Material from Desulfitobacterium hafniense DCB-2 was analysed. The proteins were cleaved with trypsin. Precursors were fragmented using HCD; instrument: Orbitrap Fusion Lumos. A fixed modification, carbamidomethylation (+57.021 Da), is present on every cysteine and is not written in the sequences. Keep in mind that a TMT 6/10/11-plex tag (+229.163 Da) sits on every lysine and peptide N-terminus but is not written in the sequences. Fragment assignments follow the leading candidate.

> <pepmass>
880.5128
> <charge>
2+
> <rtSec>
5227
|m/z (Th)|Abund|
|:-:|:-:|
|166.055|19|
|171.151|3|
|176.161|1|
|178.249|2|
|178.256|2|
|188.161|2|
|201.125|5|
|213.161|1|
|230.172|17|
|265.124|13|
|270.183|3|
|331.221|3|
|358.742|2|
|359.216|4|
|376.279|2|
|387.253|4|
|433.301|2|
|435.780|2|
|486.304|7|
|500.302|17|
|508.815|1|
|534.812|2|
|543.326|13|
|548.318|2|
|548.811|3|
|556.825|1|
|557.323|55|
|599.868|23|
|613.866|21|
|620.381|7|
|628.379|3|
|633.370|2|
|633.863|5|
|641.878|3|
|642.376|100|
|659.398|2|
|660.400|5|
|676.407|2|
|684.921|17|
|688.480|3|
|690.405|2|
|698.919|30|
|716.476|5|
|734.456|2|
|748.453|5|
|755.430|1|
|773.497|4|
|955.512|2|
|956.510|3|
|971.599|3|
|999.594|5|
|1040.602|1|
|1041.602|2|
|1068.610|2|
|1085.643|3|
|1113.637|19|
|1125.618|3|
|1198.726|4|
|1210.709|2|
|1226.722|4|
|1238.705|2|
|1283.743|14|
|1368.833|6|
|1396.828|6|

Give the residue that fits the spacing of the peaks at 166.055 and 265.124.
It works out to 99.069, which fits valine (V) (residue mass 99.068).

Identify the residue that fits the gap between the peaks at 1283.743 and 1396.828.
The distance between the peaks is 113.085, which fits the residue mass of leucine or isoleucine (L/I), 113.084.

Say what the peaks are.
642.376 b8^2
557.323 b6^2
698.919 b9^2
613.866 b7^2
1113.637 b6
166.055 y1
230.172 tag ion
1283.743 b8
265.124 y2
1368.833 a9
1396.828 b9
633.863 b8-NH3^2
748.453 b10^2
201.125 y2-CH4SO
999.594 b5
716.476 b2
773.497 b3
359.216 b1
1226.722 b7
1198.726 a7
1085.643 a6
971.599 a5
331.221 a1
688.480 a2
548.811 b6-NH3^2
270.183 int(GLV)
690.405 b9-NH3^2
633.370 b8-H2O^2
548.318 b6-H2O^2
213.161 int(LV)

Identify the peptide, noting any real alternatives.
1) EKGPENIGLVVM[Oxidation] [99%]